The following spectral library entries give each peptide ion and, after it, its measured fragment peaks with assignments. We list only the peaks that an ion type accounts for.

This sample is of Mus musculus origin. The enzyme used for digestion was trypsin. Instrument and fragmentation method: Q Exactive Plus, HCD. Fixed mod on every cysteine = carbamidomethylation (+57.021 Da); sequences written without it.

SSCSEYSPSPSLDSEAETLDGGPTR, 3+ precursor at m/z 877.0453
{185.092, 162} (int SP)
{201.086, 112} (int EA)
{217.082, 141} (int SE)
{317.091, 91} (b3-18)
{373.220, 94} (y3)
{413.204, 290} (int PSLD)
{430.242, 133} (y4)
{477.198, 207} (int EYSP)
{487.262, 999} (y5)
{533.166, 105} (b5-18)
{597.287, 163} (int PSPSLD)
{602.288, 728} (y6)
{714.243, 95} (b6)
{715.374, 439} (y7)
{801.274, 88} (b7)
{816.421, 605} (y8)
{822.892, 179} (y16^2)
{823.391, 202} (y16^2 13C)
{927.455, 92} (y9-18)
{928.461, 98} (y9-18 13C)
{945.462, 447} (y9)
{998.492, 92} (y10-18)
{1016.499, 592} (y10)
{1145.543, 131} (y11)
{1232.573, 240} (y12)
{1347.605, 312} (y13)
{1460.696, 125} (y14)
Est. probability: 0.99